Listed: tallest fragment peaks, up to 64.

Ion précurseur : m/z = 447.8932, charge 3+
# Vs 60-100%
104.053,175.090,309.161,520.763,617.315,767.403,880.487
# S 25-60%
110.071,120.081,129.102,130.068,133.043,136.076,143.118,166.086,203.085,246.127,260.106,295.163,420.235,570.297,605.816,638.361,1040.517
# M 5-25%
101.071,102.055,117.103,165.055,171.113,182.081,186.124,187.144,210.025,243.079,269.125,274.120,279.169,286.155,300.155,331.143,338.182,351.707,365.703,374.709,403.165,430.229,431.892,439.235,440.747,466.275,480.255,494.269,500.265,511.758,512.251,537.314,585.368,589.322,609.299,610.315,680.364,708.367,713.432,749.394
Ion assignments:
* 182.081 = y1 +Y
* 338.182 = y2 +R
* 466.275 = y3 +K
* 537.314 = y4 +A
* 638.361 = y5 +T
* 767.403 = y6 +E
* 880.487 = y7 +I
* 440.747 = y7²⁺
* 1040.517 = y8 +C[+57.0215]
* 520.763 = y8²⁺
* 570.297 = y9²⁺ +V
* 605.816 = y10²⁺ +A
* 203.085 = b2 +MA
* 749.394 = y6-H2O
* 511.758 = y8-H2O²⁺
* 512.251 = y8-NH3²⁺
* 175.090 = a2
* 143.118 = AV-CO internal
* 171.113 = AV internal
* 246.127 = C[+57.0215]I-CO internal
* 260.106 = VC[+57.0215] internal
* 274.120 = C[+57.0215]I internal
* 331.143 = AVC[+57.0215] internal
* 403.165 = C[+57.0215]IE internal
* 430.229 = ETAK internal
* 102.055 = E immonium
* 104.053 = M immonium
* 133.043 = C(cam) immonium
* 136.076 = Y immonium
Interpretation: MAVC[+57.0215]IETAKRY
P(correct): 99%
Error: -0.2 ppm
Cleavages seen: 10 of 10
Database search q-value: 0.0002
Measured neutral mass: 1340.658 Da
Stretches of unproven order: none

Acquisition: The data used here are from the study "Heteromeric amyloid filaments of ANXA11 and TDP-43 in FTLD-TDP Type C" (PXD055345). This sample is of Homo sapiens origin. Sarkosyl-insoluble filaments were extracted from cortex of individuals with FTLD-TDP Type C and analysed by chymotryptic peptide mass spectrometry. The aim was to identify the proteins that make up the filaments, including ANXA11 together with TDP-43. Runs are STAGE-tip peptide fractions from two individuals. Experimental condition: material: prefrontal cortex, sarkosyl-insoluble filament extract; clinical group: FTLD-TDP type C; extract: sarkosyl-insoluble, chymotrypsin digest; fraction: 3. enzyme=chymotrypsin. Spectra from Q Exactive Plus, fragmentation method HCD.